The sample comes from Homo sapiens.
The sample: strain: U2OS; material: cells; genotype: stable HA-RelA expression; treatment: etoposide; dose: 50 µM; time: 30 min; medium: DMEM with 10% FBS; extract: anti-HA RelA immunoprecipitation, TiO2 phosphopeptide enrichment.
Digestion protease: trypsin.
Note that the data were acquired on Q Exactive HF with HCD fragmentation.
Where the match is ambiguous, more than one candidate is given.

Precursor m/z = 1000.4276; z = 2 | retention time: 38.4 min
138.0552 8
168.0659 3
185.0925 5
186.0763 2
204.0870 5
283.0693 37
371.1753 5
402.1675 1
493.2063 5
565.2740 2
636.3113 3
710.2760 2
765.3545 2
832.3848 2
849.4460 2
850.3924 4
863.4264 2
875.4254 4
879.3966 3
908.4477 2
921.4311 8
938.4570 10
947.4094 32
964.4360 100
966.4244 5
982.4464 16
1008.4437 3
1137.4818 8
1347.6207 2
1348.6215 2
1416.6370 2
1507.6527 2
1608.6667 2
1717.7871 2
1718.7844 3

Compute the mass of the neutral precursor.
1998.841 Da, where the mass equals 2 times (m/z − 1.00728).

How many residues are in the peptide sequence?
18 residues long.

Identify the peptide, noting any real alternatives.
  AGADIHAENEEPLC[+57.0215]PLPS[+79.9663] (prob. 99%)

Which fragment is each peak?
y2 (283.07), y4 (493.21), b6 (565.27), b7 (636.31), b8 (765.35), b9 (879.40), b10 (1008.44), b11 (1137.48), b13 (1347.62), b14 (1507.65), b16 (1717.79), y2-98 (185.09), b16-18^2 (850.39), internal-PLC[+57.0215] (371.18), b13 isotope (1348.62), b16 isotope (1718.78)

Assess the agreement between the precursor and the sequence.
The mass error is +0.6 ppm, as the calculated m/z is 1000.4270.

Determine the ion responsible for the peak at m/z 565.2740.
At m/z 565.2740 the ion is b6, which denotes the first 6 residues (AGADIH), charge 1+.